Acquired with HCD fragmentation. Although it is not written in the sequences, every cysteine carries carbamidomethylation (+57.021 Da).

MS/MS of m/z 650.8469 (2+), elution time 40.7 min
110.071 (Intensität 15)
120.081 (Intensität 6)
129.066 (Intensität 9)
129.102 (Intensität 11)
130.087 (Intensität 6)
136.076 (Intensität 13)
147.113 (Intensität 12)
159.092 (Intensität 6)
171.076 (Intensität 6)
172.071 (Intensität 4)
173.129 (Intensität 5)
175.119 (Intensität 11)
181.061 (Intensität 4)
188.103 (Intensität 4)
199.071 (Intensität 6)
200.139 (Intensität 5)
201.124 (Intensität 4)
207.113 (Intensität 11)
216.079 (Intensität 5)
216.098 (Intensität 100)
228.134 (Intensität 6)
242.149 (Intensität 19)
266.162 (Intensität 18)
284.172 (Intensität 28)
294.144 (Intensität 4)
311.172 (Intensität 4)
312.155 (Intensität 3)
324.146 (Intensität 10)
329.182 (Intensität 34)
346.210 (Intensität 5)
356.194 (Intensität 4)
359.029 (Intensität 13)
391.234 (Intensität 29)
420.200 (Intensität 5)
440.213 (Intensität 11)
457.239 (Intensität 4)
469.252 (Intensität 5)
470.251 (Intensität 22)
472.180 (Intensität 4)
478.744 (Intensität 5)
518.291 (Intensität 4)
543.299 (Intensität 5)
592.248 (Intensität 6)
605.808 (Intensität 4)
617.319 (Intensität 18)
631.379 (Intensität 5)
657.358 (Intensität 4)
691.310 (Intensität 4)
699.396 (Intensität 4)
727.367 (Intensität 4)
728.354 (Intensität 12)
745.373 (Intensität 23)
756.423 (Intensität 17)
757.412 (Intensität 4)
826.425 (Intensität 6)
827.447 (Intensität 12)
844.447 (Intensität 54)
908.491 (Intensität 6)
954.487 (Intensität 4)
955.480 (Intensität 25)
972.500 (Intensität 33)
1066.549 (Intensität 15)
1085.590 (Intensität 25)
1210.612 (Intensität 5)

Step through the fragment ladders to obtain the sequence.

The precursor's neutral mass is 1299.679 Da, given m/z 650.8469 and charge 2+.

Start at 19.018 (water plus a proton) and follow the y series from the C-terminus:
y1 147.113: +128.095 = K
y2 284.172: +137.059 = H
y3 470.251: +186.079 = W
y4 617.319: +147.068 = F
y5 745.373: +128.054 = Q
y6 844.447: +99.074 = V
y7 972.500: +128.053 = Q
y8 1085.590: +113.090 = L/I
MH+ - last y ion: 215.10 = a gap, perhaps N + T, or Q + S

The b series is read from the N-terminus and starts from a proton (1.007):
b2 216.098: +215.091 = a gap, perhaps N + T, or Q + S
b3 329.182: +113.084 = L/I
b4 457.239: +128.057 = Q

Reading, N- to C-terminus: [215.091 Da]LQVQFWHK (unresolved stretches are given as masses). Mass does not tell L from I, so L stands for either.

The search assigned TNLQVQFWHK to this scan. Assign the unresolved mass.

TN accounts for the 215.091 gap (calc. 215.091).
Its calculated mass is 1299.672 Da, and the precursor gives 1299.679.

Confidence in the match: 99%
Peak assignments:
| m/z | ion |
|---|---|
| 216.098 | b(2) |
| 844.447 | y(6) |
| 329.182 | b(3) |
| 972.500 | y(7) |
| 284.172 | y(2) |
| 1085.590 | y(8) |
| 955.480 | y(7)-NH3 |
| 745.373 | y(5) |
| 470.251 | y(3) |
| 242.149 | int(LQ) |
| 266.162 | y(2)-H2O |
| 617.319 | y(4) |
| 110.071 | H immonium |
| 728.354 | y(5)-NH3 |
| 147.113 | y(1) |
| 440.213 | b(4)-NH3 |
| 129.102 | y(1)-H2O |
| 324.146 | int(WH) |
| 159.092 | W immonium |
| 120.081 | F immonium |
| 199.071 | b(2)-NH3 |
| 130.087 | y(1)-NH3 |
| 228.134 | int(NL) |
| 543.299 | y(8)²⁺ |
| 200.139 | int(NL-CO) |
| 188.103 | a(2) |
| 457.239 | b(4) |
| 311.172 | b(3)-H2O |
| 356.194 | int(NLQ) |
| 312.155 | b(3)-NH3 |